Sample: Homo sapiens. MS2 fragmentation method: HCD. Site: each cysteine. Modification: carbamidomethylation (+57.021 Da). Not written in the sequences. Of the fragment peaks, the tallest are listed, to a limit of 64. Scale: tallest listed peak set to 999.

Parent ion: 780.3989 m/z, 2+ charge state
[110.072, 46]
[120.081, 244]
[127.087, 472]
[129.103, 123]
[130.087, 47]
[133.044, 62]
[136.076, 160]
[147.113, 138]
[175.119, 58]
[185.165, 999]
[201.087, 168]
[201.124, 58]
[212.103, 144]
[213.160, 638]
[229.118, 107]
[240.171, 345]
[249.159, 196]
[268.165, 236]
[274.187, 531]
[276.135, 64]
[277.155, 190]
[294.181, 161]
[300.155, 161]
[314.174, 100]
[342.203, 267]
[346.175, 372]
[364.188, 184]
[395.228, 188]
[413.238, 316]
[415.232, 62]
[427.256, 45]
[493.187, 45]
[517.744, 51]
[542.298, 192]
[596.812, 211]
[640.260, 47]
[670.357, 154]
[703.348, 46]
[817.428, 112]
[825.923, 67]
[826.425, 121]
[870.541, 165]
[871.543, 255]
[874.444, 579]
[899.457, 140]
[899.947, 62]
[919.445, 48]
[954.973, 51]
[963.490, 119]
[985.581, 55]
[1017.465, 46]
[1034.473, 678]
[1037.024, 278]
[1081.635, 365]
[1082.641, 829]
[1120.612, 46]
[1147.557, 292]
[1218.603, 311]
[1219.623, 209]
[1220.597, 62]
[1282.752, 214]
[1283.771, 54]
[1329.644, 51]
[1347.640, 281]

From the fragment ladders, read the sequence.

Taking the precursor at m/z 780.3989 with its charge of 2+, we get a neutral mass of 1558.783 Da.

y series from the C-terminal end, starting value H2O + H+ (19.018):
y1 147.113: +128.095 = K
y2 294.181: +147.068 = F
y3 395.228: +101.047 = T
y4 542.298: +147.070 = F
y5 670.357: +128.059 = Q
y6 817.428: +147.071 = F
y7 874.444: +57.016 = G
y8 1034.473: +160.029 = C(+57.02)
y9 1147.557: +113.084 = L/I
y10 1218.603: +71.046 = A
y11 1347.640: +129.037 = E
Remaining mass between the last y ion and MH+: 212.15 = possibly L/I + V (order not shown)

b ladder (N-terminus first), start = proton (1.007):
b2 213.160: +212.153 = possibly L/I + V (order not shown)
b3 342.203: +129.043 = E
b4 413.238: +71.035 = A

So far the sequence reads (212.153 Da)EALCGFQFTFK, with masses in place of the unread parts. Leu and Ile weigh the same, so both are written L.

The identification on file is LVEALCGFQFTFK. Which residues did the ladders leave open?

The gap of 212.153 is LV, calculated 212.152.
Peptide mass: 1558.785 Da (calculated).

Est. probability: 0.99
Ions assigned: [(147.113, "y1"), (294.181, "y2"), (395.228, "y3"), (542.298, "y4"), (670.357, "y5"), (817.428, "y6"), (874.444, "y7"), (1034.473, "y8"), (517.744, "y8++"), (1147.557, "y9"), (1218.603, "y10"), (1347.640, "y11"), (213.160, "b2"), (342.203, "b3"), (413.238, "b4"), (129.103, "y1-H2O"), (130.087, "y1-NH3"), (277.155, "y2-NH3"), (1017.465, "y8-NH3"), (1329.644, "y11-H2O"), (185.165, "a2"), (201.087, "internal EA"), (201.124, "internal VE-CO"), (229.118, "internal VE"), (276.135, "internal FQ"), (300.155, "internal VEA"), (314.174, "internal EAL"), (493.187, "internal CGFQ"), (120.081, "imm. F"), (133.044, "imm. C(cam)")]